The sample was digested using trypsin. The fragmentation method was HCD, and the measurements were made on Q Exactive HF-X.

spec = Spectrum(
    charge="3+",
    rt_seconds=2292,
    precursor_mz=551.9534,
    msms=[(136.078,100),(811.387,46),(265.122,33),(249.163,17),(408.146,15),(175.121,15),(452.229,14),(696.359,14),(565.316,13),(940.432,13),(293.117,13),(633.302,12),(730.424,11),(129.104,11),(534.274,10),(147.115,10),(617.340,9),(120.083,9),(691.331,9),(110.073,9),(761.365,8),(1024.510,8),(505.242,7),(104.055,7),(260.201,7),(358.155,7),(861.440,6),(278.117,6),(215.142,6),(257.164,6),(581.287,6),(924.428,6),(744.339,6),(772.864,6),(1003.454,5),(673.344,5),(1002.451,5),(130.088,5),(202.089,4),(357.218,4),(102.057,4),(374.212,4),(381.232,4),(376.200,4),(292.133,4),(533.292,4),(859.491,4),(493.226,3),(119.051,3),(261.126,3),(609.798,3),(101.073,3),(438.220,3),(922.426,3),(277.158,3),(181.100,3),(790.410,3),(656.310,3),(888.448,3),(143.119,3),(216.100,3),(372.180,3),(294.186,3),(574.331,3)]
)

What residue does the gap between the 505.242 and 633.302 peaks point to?
Here the gap is 128.060, a match for glutamine (Q) with its residue mass of 128.059.

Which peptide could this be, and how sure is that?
{"KDLPYIYQQENSR": 0.99}

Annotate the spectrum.
- 175.121: y1+
- 376.200: y3+
- 505.242: y4+
- 633.302: y5+
- 761.365: y6+
- 924.428: y7+
- 357.218: b3+
- 617.340: b5+
- 730.424: b6+
- 744.339: y6-NH3+
- 372.180: y6-H2O++
- 374.212: internal LPY
- 101.073: imm. Q
- 102.057: imm. E
- 136.078: imm. Y

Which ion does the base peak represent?
You are looking at imm. Y at m/z 136.078, which corresponds to the immonium ion of tyrosine.

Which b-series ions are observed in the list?
b3, b5 and b6.